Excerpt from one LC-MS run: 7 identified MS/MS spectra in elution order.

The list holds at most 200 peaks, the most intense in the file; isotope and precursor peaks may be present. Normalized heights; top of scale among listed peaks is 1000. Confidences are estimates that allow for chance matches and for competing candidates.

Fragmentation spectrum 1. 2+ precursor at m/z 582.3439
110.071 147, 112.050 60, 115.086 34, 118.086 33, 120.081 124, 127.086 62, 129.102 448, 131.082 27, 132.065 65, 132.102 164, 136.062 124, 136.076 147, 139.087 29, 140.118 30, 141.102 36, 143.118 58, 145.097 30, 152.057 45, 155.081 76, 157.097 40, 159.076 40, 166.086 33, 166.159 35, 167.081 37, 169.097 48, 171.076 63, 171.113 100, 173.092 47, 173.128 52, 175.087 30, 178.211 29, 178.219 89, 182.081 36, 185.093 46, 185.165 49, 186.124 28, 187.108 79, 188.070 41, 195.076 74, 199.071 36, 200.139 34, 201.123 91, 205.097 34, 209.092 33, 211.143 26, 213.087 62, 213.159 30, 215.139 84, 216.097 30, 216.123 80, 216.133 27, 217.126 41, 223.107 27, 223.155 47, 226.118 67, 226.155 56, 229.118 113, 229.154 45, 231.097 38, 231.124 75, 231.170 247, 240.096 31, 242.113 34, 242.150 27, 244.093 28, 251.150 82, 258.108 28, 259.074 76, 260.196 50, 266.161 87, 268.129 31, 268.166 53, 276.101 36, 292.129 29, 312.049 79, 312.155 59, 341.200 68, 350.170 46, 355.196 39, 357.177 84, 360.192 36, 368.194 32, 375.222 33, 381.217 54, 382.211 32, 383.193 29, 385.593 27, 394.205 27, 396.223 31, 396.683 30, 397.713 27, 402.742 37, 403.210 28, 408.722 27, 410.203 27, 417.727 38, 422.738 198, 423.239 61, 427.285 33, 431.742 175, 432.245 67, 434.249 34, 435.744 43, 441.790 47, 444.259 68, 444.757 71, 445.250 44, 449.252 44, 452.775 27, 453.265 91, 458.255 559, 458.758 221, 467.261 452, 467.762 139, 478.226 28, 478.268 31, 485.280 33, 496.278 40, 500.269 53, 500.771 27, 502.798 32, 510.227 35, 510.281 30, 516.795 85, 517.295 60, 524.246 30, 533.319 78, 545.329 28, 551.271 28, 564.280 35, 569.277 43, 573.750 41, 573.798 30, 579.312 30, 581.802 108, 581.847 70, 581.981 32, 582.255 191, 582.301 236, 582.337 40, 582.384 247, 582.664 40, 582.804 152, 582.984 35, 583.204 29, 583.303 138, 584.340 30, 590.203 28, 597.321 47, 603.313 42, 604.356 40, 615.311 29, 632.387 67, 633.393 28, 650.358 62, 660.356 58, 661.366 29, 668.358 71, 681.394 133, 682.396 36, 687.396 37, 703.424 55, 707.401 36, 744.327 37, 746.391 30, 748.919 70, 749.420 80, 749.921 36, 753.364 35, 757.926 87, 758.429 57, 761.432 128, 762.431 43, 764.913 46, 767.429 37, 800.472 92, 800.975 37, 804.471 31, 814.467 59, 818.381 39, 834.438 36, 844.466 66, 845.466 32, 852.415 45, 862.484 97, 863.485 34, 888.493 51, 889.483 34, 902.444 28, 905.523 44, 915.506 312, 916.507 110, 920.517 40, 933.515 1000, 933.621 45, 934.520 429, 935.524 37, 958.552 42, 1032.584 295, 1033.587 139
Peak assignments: 132.102 = y1 +I, 231.170 = y2 +V, 266.161 = b2 +KH, 434.249 = b4 +PA, 533.319 = b5 +V, 632.387 = b6 +V, 761.432 = b7 +E, 381.217 = b7²⁺, 862.484 = b8 +T, 431.742 = b8²⁺, 933.515 = b9 +A, 467.261 = b9²⁺, 1032.584 = b10 +V, 516.795 = b10²⁺, 213.159 = y2-H2O, 844.466 = b8-H2O, 422.738 = b8-H2O²⁺, 915.506 = b9-H2O, 458.255 = b9-H2O²⁺, 905.523 = a9, 141.102 = int(PA-CO), 143.118 = int(AV-CO), 145.097 = int(TA-CO), 155.081 = int(TA-H2O), 169.097 = int(PA), 171.113 = int(AV), 173.092 = int(TA), 201.123 = int(VE-CO), 213.087 = int(ET-H2O), 229.118 = int(VE), 231.097 = int(ET), 268.166 = int(PAV), 496.278 = int(PAVVE), 597.321 = int(PAVVET), 110.071 = immonium H, 423.239 = b8-H2O²⁺+i, 432.245 = b8²⁺+i, 458.758 = b9-H2O²⁺+i, 467.762 = b9²⁺+i, 517.295 = b10²⁺+i, 633.393 = b6+i, 762.431 = b7+i, 845.466 = b8-H2O+i, 863.485 = b8+i, 916.507 = b9-H2O+i, 934.520 = b9+i, 935.524 = b9+2i, 1033.587 = b10+i
Candidate: KHPAVVETAVI
P(correct): 0.99

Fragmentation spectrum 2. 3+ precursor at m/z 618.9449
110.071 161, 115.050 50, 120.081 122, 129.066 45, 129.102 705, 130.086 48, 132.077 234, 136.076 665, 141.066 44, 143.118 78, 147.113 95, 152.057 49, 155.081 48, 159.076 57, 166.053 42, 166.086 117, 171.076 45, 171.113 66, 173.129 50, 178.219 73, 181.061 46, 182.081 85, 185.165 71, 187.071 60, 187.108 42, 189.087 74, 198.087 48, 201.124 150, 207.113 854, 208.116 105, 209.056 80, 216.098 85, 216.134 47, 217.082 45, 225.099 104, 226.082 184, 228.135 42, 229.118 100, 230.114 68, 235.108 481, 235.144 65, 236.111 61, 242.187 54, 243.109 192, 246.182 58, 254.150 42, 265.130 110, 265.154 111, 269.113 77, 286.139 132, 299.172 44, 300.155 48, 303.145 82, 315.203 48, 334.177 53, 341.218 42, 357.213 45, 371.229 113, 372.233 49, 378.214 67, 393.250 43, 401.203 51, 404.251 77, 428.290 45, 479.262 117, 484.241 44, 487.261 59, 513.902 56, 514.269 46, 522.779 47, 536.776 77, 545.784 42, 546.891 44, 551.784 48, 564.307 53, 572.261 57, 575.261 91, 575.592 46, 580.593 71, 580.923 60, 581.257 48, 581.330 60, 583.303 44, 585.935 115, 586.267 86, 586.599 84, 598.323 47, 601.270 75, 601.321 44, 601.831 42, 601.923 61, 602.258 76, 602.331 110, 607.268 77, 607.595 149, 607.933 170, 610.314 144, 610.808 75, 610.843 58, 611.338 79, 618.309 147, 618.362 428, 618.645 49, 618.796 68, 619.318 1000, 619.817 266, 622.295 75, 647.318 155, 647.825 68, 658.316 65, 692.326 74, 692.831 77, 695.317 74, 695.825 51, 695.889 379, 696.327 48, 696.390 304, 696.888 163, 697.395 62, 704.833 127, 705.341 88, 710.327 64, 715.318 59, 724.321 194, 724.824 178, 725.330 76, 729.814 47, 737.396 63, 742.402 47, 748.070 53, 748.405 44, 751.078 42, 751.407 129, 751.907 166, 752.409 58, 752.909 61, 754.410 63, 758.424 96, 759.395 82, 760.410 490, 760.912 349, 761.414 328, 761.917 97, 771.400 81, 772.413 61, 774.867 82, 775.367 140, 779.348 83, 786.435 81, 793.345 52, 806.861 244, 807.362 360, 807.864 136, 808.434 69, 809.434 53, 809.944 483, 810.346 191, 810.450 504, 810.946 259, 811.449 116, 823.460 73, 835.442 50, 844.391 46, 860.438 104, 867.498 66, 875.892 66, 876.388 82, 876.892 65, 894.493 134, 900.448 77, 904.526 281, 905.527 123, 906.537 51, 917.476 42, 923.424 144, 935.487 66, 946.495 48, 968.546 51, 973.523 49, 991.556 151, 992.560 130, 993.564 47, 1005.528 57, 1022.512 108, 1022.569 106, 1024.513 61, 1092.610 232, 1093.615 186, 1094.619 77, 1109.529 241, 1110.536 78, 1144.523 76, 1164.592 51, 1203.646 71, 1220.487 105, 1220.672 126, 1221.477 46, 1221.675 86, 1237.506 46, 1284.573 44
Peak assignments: 166.086 = y1 +F, 265.154 = y2 +V, 393.250 = y3 +K, 1164.592 = y9, 647.318 = y10²⁺ +E, 704.833 = y11²⁺ +D, 806.861 = y13²⁺ +GM(+15.99), 243.109 = b2 +NQ, 774.867 = y13-CH4SO²⁺, 225.099 = b2-H2O, 226.082 = b2-NH3, 120.081 = immonium F, 647.825 = y10²⁺+i, 705.341 = y11²⁺+i, 775.367 = y13-CH4SO²⁺+i, 807.362 = y13²⁺+i, 807.864 = y13²⁺+2i
Candidate: NQGM(+15.99)DEELERDEKVF
P(correct): 0.90
Apparently also in the isolation window: KSVIDYQTHF, 2+, precursor 619.32. Ions: 216.134 = b2, 303.145 = y2, 315.203 = b3, 428.290 = b4, 695.317 = y5, 810.346 = y6, 923.424 = y7, 935.487 = b8, 1109.529 = y9

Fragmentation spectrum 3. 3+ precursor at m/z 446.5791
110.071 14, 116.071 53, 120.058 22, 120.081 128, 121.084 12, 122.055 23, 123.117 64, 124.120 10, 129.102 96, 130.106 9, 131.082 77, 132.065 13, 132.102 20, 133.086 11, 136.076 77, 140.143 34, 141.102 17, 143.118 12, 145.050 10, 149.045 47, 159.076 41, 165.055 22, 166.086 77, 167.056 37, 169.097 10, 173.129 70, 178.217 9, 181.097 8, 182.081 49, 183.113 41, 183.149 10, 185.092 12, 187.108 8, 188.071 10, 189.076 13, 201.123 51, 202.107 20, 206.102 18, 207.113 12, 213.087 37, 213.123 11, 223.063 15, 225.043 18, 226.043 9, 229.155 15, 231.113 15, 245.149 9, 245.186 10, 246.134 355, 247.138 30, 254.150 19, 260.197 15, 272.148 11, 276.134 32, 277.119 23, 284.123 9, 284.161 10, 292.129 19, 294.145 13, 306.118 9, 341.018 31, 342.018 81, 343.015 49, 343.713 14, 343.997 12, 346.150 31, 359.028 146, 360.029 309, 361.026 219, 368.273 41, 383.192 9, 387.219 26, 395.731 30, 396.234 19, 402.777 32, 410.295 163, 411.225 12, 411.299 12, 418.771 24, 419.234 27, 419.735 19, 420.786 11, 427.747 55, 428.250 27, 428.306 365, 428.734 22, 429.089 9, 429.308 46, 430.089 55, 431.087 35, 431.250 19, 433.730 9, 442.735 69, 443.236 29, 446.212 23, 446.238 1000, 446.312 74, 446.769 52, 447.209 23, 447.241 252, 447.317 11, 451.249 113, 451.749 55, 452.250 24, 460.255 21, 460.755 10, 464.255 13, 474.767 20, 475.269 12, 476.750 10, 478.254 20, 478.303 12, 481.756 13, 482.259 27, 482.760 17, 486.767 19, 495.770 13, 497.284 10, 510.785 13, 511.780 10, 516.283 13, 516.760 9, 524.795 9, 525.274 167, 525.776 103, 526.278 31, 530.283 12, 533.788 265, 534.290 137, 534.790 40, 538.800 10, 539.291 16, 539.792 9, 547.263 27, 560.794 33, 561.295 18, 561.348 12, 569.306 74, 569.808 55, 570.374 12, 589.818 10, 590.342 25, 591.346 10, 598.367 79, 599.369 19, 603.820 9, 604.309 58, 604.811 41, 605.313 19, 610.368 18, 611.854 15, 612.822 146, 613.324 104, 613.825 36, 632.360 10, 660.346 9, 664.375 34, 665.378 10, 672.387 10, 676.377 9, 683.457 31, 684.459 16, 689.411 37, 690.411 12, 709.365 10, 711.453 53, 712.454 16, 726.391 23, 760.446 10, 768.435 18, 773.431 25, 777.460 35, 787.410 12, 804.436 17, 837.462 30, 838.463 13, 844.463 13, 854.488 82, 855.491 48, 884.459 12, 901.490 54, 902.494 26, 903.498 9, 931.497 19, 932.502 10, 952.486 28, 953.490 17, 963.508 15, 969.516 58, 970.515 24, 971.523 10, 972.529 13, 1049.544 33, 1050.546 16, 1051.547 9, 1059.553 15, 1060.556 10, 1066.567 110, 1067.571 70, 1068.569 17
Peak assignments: 166.086 = y1 +F, 294.145 = y2 +Q, 726.391 = y5 +RIY, 854.488 = y6 +K, 427.747 = y6²⁺, 969.516 = y7 +D, 1066.567 = y8 +P, 533.788 = y8²⁺, 569.306 = y9²⁺ +A, 612.822 = y10²⁺ +S, 201.123 = b2 +IS, 768.435 = b7, 276.134 = y2-H2O, 277.119 = y2-NH3, 709.365 = y5-NH3, 837.462 = y6-NH3, 419.234 = y6-NH3²⁺, 952.486 = y7-NH3, 476.750 = y7-NH3²⁺, 1049.544 = y8-NH3, 525.274 = y8-NH3²⁺, 560.794 = y9-NH3²⁺, 603.820 = y10-H2O²⁺, 604.309 = y10-NH3²⁺, 183.113 = b2-H2O, 254.150 = b3-H2O, 173.129 = a2, 284.123 = int(APD), 497.284 = int(PDKR), 561.348 = int(KRIY), 610.368 = int(PDKRI), 773.431 = int(PDKRIY), 120.081 = immonium F, 136.076 = immonium Y, 121.084 = immonium F+i, 419.735 = y6-NH3²⁺+i, 428.250 = y6²⁺+i, 525.776 = y8-NH3²⁺+i, 526.278 = y8-NH3²⁺+2i, 534.290 = y8²⁺+i, 534.790 = y8²⁺+2i, 561.295 = y9-NH3²⁺+i, 569.808 = y9²⁺+i, 604.811 = y10-NH3²⁺+i, 605.313 = y10-NH3²⁺+2i, 613.324 = y10²⁺+i, 613.825 = y10²⁺+2i, 838.463 = y6-NH3+i, 855.491 = y6+i, 953.490 = y7-NH3+i, 970.515 = y7+i, 971.523 = y7+2i, 1050.546 = y8-NH3+i, 1051.547 = y8-NH3+2i, 1067.571 = y8+i, 1068.569 = y8+2i
Candidate: ISAPDKRIYQF
P(correct): 0.99

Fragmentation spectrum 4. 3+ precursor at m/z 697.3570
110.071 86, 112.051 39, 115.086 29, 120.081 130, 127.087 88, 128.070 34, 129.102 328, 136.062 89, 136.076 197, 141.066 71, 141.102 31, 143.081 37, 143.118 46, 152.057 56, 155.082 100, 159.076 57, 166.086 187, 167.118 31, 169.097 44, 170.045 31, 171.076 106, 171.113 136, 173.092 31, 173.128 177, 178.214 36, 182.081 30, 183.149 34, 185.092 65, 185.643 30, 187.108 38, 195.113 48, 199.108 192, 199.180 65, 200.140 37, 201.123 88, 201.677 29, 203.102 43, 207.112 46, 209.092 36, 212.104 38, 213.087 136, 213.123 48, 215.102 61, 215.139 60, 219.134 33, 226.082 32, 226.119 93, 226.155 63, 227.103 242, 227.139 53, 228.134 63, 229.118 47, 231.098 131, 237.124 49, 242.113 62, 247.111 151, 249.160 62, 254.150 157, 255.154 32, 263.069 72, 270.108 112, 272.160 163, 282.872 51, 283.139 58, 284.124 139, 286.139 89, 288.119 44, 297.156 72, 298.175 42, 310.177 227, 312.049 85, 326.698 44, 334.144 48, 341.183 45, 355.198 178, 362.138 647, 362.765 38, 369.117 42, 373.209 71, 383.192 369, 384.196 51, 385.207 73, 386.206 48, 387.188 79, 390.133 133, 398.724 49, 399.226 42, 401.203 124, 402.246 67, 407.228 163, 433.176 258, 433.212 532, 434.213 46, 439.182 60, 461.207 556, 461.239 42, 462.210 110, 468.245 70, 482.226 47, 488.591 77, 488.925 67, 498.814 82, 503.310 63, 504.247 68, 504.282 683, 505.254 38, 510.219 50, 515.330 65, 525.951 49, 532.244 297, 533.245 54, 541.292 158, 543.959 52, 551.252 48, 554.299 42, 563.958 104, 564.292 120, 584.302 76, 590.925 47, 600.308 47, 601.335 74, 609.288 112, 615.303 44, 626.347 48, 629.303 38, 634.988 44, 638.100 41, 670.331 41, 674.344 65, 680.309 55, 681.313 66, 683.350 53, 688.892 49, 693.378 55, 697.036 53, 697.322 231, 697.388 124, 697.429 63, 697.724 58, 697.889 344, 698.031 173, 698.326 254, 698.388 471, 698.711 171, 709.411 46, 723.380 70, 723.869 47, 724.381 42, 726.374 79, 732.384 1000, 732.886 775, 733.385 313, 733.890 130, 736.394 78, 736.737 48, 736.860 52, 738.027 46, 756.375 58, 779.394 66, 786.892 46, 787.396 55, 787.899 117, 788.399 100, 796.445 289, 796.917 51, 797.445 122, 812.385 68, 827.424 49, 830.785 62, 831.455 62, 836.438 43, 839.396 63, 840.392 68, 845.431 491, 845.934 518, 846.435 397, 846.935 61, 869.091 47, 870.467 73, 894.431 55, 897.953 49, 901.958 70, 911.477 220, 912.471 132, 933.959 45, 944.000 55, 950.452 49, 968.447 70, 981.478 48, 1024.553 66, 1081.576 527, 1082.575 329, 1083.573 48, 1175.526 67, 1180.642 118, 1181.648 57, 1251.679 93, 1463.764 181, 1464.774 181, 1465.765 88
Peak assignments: 402.246 = y4, 515.330 = y5 +I, 326.698 = y6²⁺ +H, 709.411 = y7 +G, 796.445 = y8 +S, 398.724 = y8²⁺, 911.477 = y9 +D, 1024.553 = y10 +L, 1081.576 = y11 +G, 541.292 = y11²⁺, 1180.642 = y12 +V, 1251.679 = y13 +A, 626.347 = y13²⁺, 1463.764 = y15 +PD, 732.384 = y15²⁺, 845.431 = y17²⁺ +PE, 171.113 = b2 +LG, 272.160 = b3 +T, 401.203 = b4 +E, 228.134 = y3-H2O, 723.380 = y15-H2O²⁺, 723.869 = y15-NH3²⁺, 787.899 = y16-H2O²⁺, 254.150 = b3-H2O, 383.192 = b4-H2O, 609.288 = b6-H2O, 143.118 = a2, 373.209 = a4, 270.108 = int(GTE-H2O), 284.124 = int(PDA), 286.139 = int(DAV), 288.119 = int(GTE), 385.207 = int(VGLD), 439.182 = int(PEPD), 510.219 = int(PEPDA), 110.071 = immonium H, 255.154 = b3-H2O+i, 384.196 = b4-H2O+i, 399.226 = y8²⁺+i, 732.886 = y15²⁺+i, 733.385 = y15²⁺+2i, 733.890 = y15²⁺+3i, 788.399 = y16-H2O²⁺+i, 797.445 = y8+i, 845.934 = y17²⁺+i, 846.435 = y17²⁺+2i, 846.935 = y17²⁺+3i, 1082.575 = y11+i, 1083.573 = y11+2i, 1181.648 = y12+i, 1464.774 = y15+i, 1465.765 = y15+2i
Candidate: LGTEPEPDAVGLDSGHIRGAV
P(correct): 0.99

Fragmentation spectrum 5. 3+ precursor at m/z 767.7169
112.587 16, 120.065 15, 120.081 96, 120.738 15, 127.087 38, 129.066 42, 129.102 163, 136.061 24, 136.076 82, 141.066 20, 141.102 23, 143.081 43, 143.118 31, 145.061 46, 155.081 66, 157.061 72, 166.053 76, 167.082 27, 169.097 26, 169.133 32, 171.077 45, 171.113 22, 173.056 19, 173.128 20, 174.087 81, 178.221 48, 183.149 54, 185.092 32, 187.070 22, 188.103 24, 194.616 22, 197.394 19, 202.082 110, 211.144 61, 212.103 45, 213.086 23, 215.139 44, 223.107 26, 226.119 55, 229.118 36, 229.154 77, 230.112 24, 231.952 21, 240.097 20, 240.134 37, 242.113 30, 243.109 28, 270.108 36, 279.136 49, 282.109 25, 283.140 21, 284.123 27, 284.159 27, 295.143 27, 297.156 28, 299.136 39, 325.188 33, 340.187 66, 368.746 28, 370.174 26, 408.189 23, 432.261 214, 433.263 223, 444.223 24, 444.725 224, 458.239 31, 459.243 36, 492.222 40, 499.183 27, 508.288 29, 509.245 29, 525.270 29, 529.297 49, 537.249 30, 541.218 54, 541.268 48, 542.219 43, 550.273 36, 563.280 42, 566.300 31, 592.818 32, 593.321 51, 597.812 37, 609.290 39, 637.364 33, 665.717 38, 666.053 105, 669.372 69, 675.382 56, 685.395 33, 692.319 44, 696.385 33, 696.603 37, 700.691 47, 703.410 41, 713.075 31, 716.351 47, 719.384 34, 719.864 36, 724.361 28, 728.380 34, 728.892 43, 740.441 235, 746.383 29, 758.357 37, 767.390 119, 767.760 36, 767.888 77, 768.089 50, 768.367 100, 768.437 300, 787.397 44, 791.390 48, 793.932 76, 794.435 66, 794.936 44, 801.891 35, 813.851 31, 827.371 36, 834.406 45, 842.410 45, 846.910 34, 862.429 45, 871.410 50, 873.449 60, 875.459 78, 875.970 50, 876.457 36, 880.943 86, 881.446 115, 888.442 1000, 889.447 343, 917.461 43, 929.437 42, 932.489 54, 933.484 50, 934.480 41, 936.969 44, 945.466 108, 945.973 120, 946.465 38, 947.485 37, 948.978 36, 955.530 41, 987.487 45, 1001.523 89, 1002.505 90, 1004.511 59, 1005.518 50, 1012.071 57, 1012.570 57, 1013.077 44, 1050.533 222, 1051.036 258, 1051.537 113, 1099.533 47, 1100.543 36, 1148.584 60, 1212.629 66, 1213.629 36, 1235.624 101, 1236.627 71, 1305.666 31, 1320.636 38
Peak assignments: 120.065 = y1 +T, 563.280 = y5, 692.319 = y6 +E, 791.390 = y7 +V, 888.442 = y8 +P, 444.725 = y8²⁺, 1001.523 = y9 +I, 1148.584 = y10 +F, 1235.624 = y11 +S, 880.943 = y16²⁺, 945.466 = y17²⁺ +E, 1050.533 = y19²⁺ +PL, 700.691 = y19³⁺, 202.082 = b2 +NS, 299.136 = b3 +P, 541.268 = b5 +LE, 871.410 = y8-NH3, 282.109 = b3-NH3, 174.087 = a2, 270.108 = int(GPD), 284.123 = int(EGP), 340.187 = int(PLE), 444.223 = int(RAES), 609.290 = int(PLEGPD), 120.081 = immonium F, 881.446 = y16²⁺+i, 889.447 = y8+i, 945.973 = y17²⁺+i, 1051.036 = y19²⁺+i, 1051.537 = y19²⁺+2i, 1236.627 = y11+i
Candidate: NSPLEGPDQKSFIPVERAEST
P(correct): 0.99

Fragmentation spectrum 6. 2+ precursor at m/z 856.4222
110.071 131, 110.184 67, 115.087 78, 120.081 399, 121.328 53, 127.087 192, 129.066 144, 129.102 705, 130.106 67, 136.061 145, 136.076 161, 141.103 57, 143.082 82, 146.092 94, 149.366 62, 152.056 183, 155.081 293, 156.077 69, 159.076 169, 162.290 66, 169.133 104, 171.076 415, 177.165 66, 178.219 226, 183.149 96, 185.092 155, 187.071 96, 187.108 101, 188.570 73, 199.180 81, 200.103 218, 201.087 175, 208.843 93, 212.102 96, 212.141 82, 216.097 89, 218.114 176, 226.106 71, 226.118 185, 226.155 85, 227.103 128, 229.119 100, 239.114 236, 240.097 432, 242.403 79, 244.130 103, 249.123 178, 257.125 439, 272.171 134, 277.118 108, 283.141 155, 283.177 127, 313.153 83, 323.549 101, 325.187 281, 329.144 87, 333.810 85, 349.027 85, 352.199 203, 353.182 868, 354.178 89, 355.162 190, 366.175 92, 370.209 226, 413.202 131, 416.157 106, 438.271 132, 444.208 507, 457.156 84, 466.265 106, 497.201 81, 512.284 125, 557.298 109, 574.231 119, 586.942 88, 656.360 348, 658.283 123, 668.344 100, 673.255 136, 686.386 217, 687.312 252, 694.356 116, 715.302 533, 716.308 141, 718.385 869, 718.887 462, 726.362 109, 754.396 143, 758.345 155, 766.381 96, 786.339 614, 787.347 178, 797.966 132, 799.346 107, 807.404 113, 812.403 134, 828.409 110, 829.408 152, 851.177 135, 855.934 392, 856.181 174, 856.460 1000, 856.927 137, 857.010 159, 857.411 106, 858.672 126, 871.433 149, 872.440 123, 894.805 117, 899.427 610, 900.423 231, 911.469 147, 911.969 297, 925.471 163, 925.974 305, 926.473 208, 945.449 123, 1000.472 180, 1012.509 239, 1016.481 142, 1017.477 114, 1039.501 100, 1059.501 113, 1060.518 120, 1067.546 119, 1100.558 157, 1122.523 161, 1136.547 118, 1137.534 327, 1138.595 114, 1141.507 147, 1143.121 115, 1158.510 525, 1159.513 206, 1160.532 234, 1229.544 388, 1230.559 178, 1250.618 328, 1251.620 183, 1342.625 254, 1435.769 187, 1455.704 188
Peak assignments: 218.114 = y2 +QA, 444.208 = y4 +PE, 557.298 = y5 +L, 694.356 = y6 +H, 1158.510 = y10, 1229.544 = y11 +A, 1342.625 = y12 +L, 1455.704 = y13 +I, 257.125 = b2 +QQ, 370.209 = b3 +I, 200.103 = y2-H2O, 201.087 = y2-NH3, 329.144 = y3-H2O, 239.114 = b2-H2O, 240.097 = b2-NH3, 352.199 = b3-H2O, 353.182 = b3-NH3, 466.265 = b4-NH3, 1000.472 = b9-H2O, 1137.534 = b10-H2O, 1250.618 = b11-H2O, 355.162 = int(PEQ), 366.175 = int(DHL), 416.157 = int(YDH), 110.071 = immonium H, 136.076 = immonium Y, 1159.513 = y10+i, 1251.620 = b11-H2O+i
Candidate: QQILAGEYDHLPEQA
P(correct): 0.99

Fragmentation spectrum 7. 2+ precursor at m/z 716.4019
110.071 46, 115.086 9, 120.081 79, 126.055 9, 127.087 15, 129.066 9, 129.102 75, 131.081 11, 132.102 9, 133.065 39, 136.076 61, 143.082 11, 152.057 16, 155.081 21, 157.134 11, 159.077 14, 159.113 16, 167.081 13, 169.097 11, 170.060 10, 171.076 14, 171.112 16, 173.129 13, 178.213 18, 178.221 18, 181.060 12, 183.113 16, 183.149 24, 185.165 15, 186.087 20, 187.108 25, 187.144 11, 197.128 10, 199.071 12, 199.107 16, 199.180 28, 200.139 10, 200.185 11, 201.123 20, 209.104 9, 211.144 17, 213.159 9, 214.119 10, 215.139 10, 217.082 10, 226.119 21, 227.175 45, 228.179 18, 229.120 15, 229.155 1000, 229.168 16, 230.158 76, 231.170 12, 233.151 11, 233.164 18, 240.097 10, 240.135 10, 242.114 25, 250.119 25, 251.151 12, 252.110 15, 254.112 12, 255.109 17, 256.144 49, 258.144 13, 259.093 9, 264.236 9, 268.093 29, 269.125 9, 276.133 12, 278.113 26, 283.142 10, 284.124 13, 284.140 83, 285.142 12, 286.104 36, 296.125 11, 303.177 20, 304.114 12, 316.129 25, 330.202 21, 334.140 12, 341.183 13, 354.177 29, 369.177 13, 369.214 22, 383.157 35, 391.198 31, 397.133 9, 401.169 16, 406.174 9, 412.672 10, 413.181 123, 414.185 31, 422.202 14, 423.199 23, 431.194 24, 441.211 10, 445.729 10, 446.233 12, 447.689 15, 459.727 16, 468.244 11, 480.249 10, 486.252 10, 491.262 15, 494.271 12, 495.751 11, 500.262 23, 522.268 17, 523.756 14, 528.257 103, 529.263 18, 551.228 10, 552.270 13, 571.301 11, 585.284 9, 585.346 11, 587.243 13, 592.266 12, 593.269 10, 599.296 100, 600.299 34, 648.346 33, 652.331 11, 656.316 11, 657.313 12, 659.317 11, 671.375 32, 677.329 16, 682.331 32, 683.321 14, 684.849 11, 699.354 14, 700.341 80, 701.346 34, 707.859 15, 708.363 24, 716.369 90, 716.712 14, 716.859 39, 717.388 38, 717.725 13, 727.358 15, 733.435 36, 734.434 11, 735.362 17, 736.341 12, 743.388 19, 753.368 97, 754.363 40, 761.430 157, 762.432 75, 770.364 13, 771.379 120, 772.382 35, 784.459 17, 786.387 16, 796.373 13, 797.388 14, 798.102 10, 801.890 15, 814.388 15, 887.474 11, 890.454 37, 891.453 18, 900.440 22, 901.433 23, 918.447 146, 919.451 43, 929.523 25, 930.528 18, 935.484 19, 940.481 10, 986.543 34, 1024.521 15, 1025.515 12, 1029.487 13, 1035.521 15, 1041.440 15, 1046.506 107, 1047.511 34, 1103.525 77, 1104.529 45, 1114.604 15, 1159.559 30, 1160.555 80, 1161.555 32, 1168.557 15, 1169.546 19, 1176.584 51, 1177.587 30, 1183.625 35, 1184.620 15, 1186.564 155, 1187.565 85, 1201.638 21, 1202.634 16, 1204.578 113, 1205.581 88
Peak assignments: 132.102 = y1 +L, 231.170 = y2 +V, 671.375 = y7, 784.459 = y8 +L, 648.346 = b5, 761.430 = b6 +L, 929.523 = b8 +PA, 986.543 = b9 +G, 1114.604 = b10 +Q, 1201.638 = b11 +S, 213.159 = y2-H2O, 486.252 = y5-NH3, 1183.625 = b11-H2O, 733.435 = a6, 136.076 = immonium Y, 734.434 = a6+i, 762.432 = b6+i, 930.528 = b8+i, 1184.620 = b11-H2O+i, 1202.634 = b11+i
Candidate: RNITYLPAGQSVL
P(correct): 0.90
Apparently also in the isolation window: NYLHATAFQGTPL, 2+, precursor 716.87. Ions: 229.155 = y2, 278.113 = b2, 330.202 = y3, 391.198 = b3, 528.257 = b4, 599.296 = b5, 700.341 = b6, 771.379 = b7, 918.447 = b8, 1046.506 = b9, 1103.525 = b10, 1204.578 = b11

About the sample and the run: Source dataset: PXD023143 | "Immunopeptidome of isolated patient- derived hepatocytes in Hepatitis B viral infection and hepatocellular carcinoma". Source organism: Homo sapiens. The study maps HLA class I peptides presented by primary hepatocytes isolated from liver tissue of patients with HBV infection and/or hepatocellular carcinoma, to find HBV-derived and tumour-associated antigen peptides for immunotherapy. Hepatocytes from tumour-free and tumour tissues were isolated without perfusion, HLA-I complexes were immunoprecipitated, and the eluted peptides were identified by LC-MS/MS. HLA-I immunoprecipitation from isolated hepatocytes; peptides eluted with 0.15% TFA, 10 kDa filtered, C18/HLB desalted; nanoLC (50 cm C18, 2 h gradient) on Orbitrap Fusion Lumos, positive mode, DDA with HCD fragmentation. Conditions of this sample: extract: HLA-I bound peptides (immunoprecipitation). Enzyme: none (no digestion step). Spectra were recorded on Orbitrap Fusion Lumos using HCD fragmentation.